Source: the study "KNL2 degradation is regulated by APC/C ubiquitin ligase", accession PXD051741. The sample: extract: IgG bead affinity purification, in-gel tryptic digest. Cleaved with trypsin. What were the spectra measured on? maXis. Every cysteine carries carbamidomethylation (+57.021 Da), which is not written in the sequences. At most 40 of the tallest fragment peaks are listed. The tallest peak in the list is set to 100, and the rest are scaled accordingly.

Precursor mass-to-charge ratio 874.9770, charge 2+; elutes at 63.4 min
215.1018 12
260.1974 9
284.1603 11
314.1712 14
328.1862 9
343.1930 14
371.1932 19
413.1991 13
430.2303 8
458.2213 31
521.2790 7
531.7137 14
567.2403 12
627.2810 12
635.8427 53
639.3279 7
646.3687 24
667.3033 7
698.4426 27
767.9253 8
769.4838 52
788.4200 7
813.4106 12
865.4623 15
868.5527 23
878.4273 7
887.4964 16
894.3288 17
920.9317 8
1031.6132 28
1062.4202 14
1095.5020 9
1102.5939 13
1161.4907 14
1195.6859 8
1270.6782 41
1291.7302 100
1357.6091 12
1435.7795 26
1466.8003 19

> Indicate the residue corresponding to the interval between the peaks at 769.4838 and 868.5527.
The step is 99.0689; valine (V) has residue mass 99.0684 and matches it.

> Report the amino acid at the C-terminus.
K, that is, lysine.

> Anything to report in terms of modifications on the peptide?
No, none to report.

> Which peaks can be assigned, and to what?
260.1974 (y2 +LK), 698.4426 (y6), 769.4838 (y7 +A), 868.5527 (y8 +V), 1031.6132 (y9 +Y), 1291.7302 (y11 +PY), 646.3687 (y11++), 1435.7795 (y13 +GS), 767.9253 (y14++ +V), 215.1018 (b2 +DV), 314.1712 (b3 +V), 371.1932 (b4 +G), 458.2213 (b5 +S), 430.2303 (a5)

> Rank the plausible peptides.
DVVGSPYYVAPEVLLK [99%]

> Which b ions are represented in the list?
b2, b3, b4 and b5.